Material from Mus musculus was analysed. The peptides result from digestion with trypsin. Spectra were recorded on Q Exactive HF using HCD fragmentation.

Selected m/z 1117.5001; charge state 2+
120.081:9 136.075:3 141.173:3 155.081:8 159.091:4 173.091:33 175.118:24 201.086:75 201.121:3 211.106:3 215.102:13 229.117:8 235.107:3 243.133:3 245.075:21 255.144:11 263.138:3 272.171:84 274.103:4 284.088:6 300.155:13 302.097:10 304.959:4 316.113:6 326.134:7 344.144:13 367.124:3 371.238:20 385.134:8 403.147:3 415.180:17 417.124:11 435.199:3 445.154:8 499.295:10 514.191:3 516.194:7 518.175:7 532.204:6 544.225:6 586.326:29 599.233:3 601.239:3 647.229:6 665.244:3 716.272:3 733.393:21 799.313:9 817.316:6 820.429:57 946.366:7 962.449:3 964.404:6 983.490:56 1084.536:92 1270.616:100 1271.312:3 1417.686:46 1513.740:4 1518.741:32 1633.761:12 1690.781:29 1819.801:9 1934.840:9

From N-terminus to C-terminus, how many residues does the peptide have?
The peptide has 19 residues.

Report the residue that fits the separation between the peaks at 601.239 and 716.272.
Here the gap is 115.033, a match for aspartate (D) with its residue mass of 115.027.

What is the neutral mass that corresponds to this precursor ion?
2232.986 Da = 2 × (m/z − 1.00728).

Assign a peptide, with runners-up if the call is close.
1) AEVDEGDTFWTYSFSQVPR - 99%

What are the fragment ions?
120.081 is imm F; 136.075 is imm Y; 159.091 is imm W; 173.091 is a2; 175.118 is y1; 201.086 is b2; 201.121 is internal-EV-CO; 211.106 is internal-EV-H2O; 215.102 is internal-VD; 229.117 is internal-EV; 235.107 is internal-SF; 245.075 is internal-DE; 255.144 is y2-NH3; 272.171 is y2; 274.103 is internal-GDT; 284.088 is internal-DEG-H2O; 300.155 is b3; 302.097 is internal-DEG; 326.134 is internal-EVD-H2O; 344.144 is internal-EVD; 371.238 is y3; 403.147 is internal-EGDT; 415.180 is b4; 417.124 is internal-DEGD; 435.199 is internal-TFW; 499.295 is y4; 544.225 is b5; 586.326 is y5; 601.239 is b6; 716.272 is b7; 733.393 is y6; 799.313 is b8-H2O; 817.316 is b8; 820.429 is y7; 946.366 is b9-H2O; 983.490 is y8; 1084.536 is y9; 1270.616 is y10; 1417.686 is y11; 1518.741 is y12; 1633.761 is y13; 1690.781 is y14; 1819.801 is y15; 1934.840 is y16

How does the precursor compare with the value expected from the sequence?
The computed m/z is 1117.5055; the error is therefore -4.8 ppm.

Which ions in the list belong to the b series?
b2, b3, b4, b5, b6, b7 and b8.

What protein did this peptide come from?
Telomerase Cajal body protein 1 (Wrap53, Q8VC51), residues 121 to 139.